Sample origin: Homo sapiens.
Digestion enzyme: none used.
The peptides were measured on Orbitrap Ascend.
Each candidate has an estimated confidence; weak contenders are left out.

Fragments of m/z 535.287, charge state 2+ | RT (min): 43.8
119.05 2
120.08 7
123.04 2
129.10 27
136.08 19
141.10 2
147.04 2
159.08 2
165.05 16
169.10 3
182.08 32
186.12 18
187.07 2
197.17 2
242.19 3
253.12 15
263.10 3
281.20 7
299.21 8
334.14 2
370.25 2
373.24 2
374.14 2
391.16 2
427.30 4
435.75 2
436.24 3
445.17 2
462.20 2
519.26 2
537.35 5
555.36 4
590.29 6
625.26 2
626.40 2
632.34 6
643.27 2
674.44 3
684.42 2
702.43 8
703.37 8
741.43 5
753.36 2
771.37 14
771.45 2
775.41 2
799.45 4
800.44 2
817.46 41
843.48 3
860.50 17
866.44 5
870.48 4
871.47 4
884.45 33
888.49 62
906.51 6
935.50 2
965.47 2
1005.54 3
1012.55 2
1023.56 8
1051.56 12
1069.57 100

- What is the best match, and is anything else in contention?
  GKLKQFDAY [0.99]

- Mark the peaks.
  prec 1069.57
b8 888.49
b7 817.46
y7 884.45
y1 182.08
imm Y 136.08
b2 186.12
a8 860.50
y2 253.12
y6 771.37
b3 299.21
b6 702.43
imm F 120.08
b3-H2O 281.20
y7-H2O 866.44
b5-H2O 537.35
b8-NH3 871.47
b7-H2O 799.45
b4 427.30
b5 555.36
b8-H2O 870.48
a6 674.44
internal KL 242.19
b2-NH3 169.10
b8-NH3²⁺ 436.24
internal FD 263.10
y5 643.27
internal KQFD 519.26
internal DA-CO 159.08
y6-H2O 753.36
b7-NH3 800.44
b6-H2O 684.42
y8 1012.55
y5-H2O 625.26
internal QFD 391.16
internal DA 187.07
internal FDA 334.14
internal QFDA 462.20
internal LKQ 370.25
b8-H2O²⁺ 435.75

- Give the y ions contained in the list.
  y1, y2, y5, y6, y7 and y8.

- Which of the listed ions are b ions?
  b2, b3, b4, b5, b6, b7 and b8.

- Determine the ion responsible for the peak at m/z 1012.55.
  For m/z 1012.55, the assignment is y8: the last 8 residues (KLKQFDAY), charge 1+.

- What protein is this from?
  Endoplasmic reticulum-Golgi intermediate compartment protein 3 (ERGIC3, Q9Y282), residues 5 to 13.